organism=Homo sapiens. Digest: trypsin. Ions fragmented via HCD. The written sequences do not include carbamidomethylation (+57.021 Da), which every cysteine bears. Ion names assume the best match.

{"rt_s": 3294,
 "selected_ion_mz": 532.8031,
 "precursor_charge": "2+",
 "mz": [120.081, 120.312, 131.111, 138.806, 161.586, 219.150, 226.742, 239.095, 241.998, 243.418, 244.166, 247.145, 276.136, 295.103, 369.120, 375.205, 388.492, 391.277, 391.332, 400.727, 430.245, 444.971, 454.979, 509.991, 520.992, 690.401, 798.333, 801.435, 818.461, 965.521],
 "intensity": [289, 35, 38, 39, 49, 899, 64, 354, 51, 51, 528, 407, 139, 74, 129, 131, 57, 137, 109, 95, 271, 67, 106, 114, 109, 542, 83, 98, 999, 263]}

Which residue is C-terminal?
The residue is lysine (K).

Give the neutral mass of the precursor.
The value is 1063.592 Da, the product of (m/z − 1.00728) and 2.

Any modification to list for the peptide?
None.

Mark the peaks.
* 244.17 = y2 +PK
* 430.25 = y3 +W
* 690.40 = y5 +FL
* 818.46 = y6 +Q
* 965.52 = y7 +F
* 247.15 = b2 +VF
* 375.21 = b3 +Q
* 801.44 = y6-NH3
* 219.15 = a2
* 276.14 = internal FQ
* 120.08 = imm F

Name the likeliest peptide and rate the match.
VFQFLWPK
How sure: 99%
Lower-ranked matches: n/a

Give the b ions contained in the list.
b2 and b3.

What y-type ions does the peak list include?
y2, y3, y5, y6 and y7.

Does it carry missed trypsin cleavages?
No, none.

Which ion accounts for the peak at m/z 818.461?
The ion y6 gives the peak at m/z 818.461; it corresponds to the last 6 residues (QFLWPK), charge 1+.